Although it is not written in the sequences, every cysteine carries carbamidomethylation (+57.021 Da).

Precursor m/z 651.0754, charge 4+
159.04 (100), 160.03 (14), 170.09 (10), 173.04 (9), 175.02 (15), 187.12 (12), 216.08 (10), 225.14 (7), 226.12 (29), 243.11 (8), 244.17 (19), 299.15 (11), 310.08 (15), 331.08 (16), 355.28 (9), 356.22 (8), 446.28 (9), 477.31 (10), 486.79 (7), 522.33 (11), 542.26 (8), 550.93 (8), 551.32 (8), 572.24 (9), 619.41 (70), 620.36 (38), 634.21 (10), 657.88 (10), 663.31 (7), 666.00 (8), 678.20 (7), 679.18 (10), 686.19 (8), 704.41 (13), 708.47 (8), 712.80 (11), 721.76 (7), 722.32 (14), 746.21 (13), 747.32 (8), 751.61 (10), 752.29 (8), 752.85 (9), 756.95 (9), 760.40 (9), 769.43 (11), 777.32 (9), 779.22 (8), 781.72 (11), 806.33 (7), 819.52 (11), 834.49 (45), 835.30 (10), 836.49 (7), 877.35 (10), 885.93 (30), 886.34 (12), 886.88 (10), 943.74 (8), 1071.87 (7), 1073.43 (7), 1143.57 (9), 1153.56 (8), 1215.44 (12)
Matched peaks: 159.04 immonium W, 619.41 y5, 834.49 y7, 885.93 y15^2+, 331.08 b3, 175.02 y1, 722.32 y12^2+, 1215.44 y10, 522.33 y4, 835.30 y7 isotope, 657.88 y11^2+, 751.61 b13^2+, 550.93 y9^2+, 686.19 b6-NH3, 1071.87 y18^2+
Matches:
1. SGWEENKSLQQVDEHSKPPHLR 99%
Modified residues: none | Elemental formula: C112H173N35O37 | Theoretical neutral mass: 2600.2732 Da | Mass error: -0.3 ppm | Source protein: Pre-mRNA cleavage complex 2 protein Pcf11 (PCF11, O94913) | Position in protein: 599-620 | Protein's organism: Homo sapiens | Observed mass: 2600.272 Da

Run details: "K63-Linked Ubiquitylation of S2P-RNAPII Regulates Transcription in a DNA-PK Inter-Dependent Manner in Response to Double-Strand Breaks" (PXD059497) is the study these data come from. Sample from Homo sapiens. The protease here was trypsin. Spectra were acquired by HCD fragmentation; the instrument was Orbitrap Fusion Lumos. Fragment masses are of low resolution, good to about 0.5 m/z.